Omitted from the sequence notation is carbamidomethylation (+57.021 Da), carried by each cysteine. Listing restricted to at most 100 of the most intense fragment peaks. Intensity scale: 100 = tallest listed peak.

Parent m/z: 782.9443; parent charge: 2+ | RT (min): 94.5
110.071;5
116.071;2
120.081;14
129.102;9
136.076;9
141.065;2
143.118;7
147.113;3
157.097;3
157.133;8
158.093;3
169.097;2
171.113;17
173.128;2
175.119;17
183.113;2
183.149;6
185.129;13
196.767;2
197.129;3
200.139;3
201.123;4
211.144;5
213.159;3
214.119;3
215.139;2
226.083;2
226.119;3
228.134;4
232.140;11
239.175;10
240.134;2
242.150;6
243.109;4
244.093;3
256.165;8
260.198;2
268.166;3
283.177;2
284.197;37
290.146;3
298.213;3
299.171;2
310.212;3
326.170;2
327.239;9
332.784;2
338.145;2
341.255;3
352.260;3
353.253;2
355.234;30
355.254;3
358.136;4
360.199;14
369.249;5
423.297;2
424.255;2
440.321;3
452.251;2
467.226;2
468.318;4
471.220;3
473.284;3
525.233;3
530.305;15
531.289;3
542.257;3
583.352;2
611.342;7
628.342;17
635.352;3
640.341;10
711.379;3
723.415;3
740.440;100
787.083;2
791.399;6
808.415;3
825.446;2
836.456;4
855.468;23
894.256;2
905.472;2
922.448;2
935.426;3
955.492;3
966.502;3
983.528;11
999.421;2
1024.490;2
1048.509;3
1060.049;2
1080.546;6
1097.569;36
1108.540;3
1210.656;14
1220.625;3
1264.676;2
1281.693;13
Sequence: VAIAINQDPLGIQGR 99%
Modifications: none
Molecular formula: C68H117N21O21
Theoretical neutral mass: 1563.8733 Da
Explained intensity: 69%
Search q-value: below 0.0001
Species: Dicentrarchus labrax
Labelled peaks: a_2 (143.118) | int AI-CO (157.133) | y_1-NH3 (158.093) | b_2 (171.113) | y_1 (175.119) | int PL-CO (183.149) | int AI (185.129) | int IN-CO (200.139) | int PL (211.144) | int IN (228.134) | y_2 (232.140) | int IQ (242.150) | int NQ (243.109) | int QD (244.093) | int AIA (256.165) | int PLG (268.166) | b_3 (284.197) | int IAI (298.213) | int AIN (299.171) | int DPL (326.170) | a_4 (327.239) | b_4 (355.234) | int NQD (358.136) | y_3 (360.199) | int AIAI (369.249) | a_5 (440.321) | b_5 (468.318) | int INQD (471.220) | y_4 (473.284) | y_5 (530.305) | y_7-NH3 (723.415) | y_7 (740.440) | b_8-NH3 (808.415) | b_8 (825.446) | y_8 (855.468) | b_9-NH3 (905.472) | y_9-NH3 (966.502) | y_9 (983.528) | y_10-NH3 (1080.546) | y_10 (1097.569) | y_11 (1210.656) | y_12-NH3 (1264.676) | y_12 (1281.693)

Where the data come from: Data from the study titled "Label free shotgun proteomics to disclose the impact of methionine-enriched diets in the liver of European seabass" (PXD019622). Derived from Dicentrarchus labrax. The sample: material: liver; time: 85 days of feeding. Digestion: trypsin. Spectra from Q Exactive.